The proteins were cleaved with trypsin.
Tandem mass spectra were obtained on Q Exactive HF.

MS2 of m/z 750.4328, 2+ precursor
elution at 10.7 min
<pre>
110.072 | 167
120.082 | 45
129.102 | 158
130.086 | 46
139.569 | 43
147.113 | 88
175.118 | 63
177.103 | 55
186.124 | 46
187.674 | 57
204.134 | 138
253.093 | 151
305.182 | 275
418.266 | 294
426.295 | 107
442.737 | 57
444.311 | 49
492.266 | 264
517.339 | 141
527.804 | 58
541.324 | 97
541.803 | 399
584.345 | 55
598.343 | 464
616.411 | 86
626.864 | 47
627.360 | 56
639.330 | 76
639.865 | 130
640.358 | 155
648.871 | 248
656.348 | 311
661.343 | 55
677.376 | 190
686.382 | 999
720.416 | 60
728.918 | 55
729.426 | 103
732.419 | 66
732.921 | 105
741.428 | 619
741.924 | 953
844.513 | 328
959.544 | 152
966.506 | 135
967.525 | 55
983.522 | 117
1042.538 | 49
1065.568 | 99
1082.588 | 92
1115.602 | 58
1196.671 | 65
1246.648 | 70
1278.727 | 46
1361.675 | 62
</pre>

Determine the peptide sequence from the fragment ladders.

With a charge of 2+, the precursor at m/z 750.4328 amounts to 1498.851 Da as a neutral molecule.

y fragments, read from the C-terminus, starting with one water and one proton (19.018):
y1 147.113: +128.095 = K
y2 204.134: +57.021 = G
y3 305.182: +101.048 = T
y4 418.266: +113.084 = L/I
y5 517.339: +99.073 = V
y6 616.411: +99.072 = V
y8 844.513: +228.102 = tentatively D + L/I, or E + V, or M + P, or N + N, order unknown
y9 959.544: +115.031 = D
Spacing between the final y ion and MH+: 540.31 = a gap that this step does not resolve

b-ion ladder, read starting at the N-terminus, from a single proton (1.007):
b? 426.295: +425.288 = a gap that this step does not resolve
b? 541.324: +115.029 = D
b? 656.348: +115.024 = D
b? 983.522: +327.174 = a gap that this step does not resolve
b? 1082.588: +99.066 = V

Combined: <425.288>DD<228.102>VVLTGK. These steps give only the mass of each gap. I and L are not distinguished.

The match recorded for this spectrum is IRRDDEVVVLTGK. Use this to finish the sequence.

425.288 Da is IRR, whose residues add up to 425.286.
228.102 Da is EV, whose residues add up to 228.111.
Total: 1498.847 Da calculated, 1498.851 Da from the precursor.

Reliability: 99%
Peak identities: 147.11 (y1); 204.13 (y2); 305.18 (y3); 418.27 (y4); 517.34 (y5); 616.41 (y6); 844.51 (y8); 959.54 (y9); 426.30 (b3); 541.32 (b4); 656.35 (b5); 442.74 (b7^2+); 983.52 (b8); 492.27 (b8^2+); 1082.59 (b9); 541.80 (b9^2+); 598.34 (b10^2+); 648.87 (b11^2+); 677.38 (b12^2+); 129.10 (y1-H2O); 130.09 (y1-NH3); 186.12 (y2-H2O); 639.33 (b5-NH3); 966.51 (b8-NH3); 1065.57 (b9-NH3); 1278.73 (b11-H2O); 639.87 (b11-H2O^2+); 640.36 (b11-NH3^2+); 741.43 (precursor-H2O^2+); 741.92 (precursor-NH3^2+)